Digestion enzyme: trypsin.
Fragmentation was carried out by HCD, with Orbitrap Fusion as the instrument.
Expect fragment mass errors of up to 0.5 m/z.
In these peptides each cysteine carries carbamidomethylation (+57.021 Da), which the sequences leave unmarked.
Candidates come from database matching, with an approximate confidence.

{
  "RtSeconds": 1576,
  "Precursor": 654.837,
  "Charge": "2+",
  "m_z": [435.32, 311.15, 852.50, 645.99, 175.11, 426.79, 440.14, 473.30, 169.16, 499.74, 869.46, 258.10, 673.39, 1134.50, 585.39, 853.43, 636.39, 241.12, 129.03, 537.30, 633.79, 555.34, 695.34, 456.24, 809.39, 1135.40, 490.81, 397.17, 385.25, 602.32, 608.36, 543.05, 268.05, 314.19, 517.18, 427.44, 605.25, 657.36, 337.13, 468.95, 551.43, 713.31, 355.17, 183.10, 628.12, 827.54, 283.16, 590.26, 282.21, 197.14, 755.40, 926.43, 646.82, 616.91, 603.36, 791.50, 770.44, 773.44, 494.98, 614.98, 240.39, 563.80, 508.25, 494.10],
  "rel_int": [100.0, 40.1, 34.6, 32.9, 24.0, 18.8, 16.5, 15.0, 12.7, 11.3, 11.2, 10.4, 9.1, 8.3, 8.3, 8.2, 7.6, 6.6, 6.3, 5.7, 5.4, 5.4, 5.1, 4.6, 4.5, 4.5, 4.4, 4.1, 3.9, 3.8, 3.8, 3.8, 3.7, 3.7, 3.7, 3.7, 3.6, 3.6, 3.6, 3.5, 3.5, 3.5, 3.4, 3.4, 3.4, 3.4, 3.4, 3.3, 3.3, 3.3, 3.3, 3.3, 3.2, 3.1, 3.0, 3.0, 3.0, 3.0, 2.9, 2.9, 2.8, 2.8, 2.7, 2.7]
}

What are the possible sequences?
[Gln->pyro-Glu]-QAQEPVAEAARR
Reliability: 0.99

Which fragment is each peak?
175.11	y1
183.10	b2
283.16	a3
311.15	b3
314.19	y2-NH3
385.25	y3-NH3
435.32	y8++
440.14	b4
456.24	y4-NH3
473.30	y4
499.74	y9++
537.30	b5
563.80	y10++
585.39	y5-NH3
602.32	y5
636.39	b6
645.99	precursor-H2O++
673.39	y6
755.40	y7-NH3
852.50	y8-NH3
853.43	y8-NH3 M+1
869.46	y8
1134.50	b11
1135.40	b11 M+1

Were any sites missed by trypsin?
Uncut after R11; total 1.

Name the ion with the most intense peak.
Peak at m/z 435.32, assigned y8++: the last 8 residues (PVAEAARR), charge 2+.

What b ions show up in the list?
b2, b3, b4, b5, b6 and b11.

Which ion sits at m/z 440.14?
m/z 440.14 is identified as b4, representing the first 4 residues (QAQE), charge 1+.